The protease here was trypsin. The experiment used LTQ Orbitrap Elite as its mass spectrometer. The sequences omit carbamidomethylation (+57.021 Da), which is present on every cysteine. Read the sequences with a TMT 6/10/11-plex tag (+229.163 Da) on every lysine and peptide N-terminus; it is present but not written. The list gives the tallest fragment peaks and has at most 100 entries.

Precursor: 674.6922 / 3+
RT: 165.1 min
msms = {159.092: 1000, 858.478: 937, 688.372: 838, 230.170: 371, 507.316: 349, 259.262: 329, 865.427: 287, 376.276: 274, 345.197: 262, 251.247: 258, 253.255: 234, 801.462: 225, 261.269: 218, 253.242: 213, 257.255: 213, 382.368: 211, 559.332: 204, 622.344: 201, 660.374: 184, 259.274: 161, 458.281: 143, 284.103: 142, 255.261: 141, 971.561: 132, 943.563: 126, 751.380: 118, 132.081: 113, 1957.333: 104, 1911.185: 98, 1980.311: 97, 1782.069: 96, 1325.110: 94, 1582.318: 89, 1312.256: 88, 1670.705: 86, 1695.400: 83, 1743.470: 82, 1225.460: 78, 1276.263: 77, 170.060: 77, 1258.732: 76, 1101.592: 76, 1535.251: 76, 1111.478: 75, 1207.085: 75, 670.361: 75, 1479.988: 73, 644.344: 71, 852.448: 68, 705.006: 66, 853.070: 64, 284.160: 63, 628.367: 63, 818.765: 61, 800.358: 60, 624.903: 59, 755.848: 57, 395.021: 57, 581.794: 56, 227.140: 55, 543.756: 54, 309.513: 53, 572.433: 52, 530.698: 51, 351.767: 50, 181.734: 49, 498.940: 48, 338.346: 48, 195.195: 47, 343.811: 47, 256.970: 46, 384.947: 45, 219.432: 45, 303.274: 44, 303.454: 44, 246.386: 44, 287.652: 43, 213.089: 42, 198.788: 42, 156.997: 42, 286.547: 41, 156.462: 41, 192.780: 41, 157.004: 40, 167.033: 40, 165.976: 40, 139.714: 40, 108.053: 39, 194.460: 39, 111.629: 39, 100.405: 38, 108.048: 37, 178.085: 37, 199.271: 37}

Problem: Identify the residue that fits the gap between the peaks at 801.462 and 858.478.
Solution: They sit 57.016 apart, and that matches glycine (G) (residue mass 57.021).

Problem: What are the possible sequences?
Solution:
* DLTELGLWNEDMK [0.99]

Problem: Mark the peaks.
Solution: 159.092 Imm-W | 230.170 tag ion | 345.197 b1 | 376.276 y1 | 458.281 b2 | 507.316 y2 | 559.332 b3 | 622.344 y3 | 660.374 a4 | 670.361 b4-H2O | 688.372 b4 | 751.380 y4 | 801.462 b5 | 858.478 b6 | 865.427 y5 | 943.563 a7 | 971.561 b7

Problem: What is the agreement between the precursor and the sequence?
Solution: The theoretical m/z is 674.6921, which gives an error of +0.1 ppm.

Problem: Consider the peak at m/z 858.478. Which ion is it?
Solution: At m/z 858.478: b6, corresponding to the first 6 residues (DLTELG), charge 1+.